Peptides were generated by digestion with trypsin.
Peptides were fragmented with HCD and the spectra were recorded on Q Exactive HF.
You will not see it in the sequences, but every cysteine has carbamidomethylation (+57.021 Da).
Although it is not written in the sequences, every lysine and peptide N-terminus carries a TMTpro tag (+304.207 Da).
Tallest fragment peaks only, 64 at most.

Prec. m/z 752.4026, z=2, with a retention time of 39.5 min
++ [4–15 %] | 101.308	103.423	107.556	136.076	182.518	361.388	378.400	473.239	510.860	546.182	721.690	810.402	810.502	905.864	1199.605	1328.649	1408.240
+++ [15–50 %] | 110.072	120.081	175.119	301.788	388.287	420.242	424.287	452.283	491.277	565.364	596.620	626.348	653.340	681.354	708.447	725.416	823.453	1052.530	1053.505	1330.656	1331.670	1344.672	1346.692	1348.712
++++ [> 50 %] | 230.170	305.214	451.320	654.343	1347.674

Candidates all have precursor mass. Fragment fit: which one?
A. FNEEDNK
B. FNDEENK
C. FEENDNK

Choice B, FNDEENK.

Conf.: 0.95
Annotated peaks:
ion	m/z
immonium F	120.081
whole tag	305.214
a1+	424.287
y1+	451.320
b1+	452.283
y2+	565.364
b3+	681.354
b4+	810.402
y4+	823.453
y6+	1052.530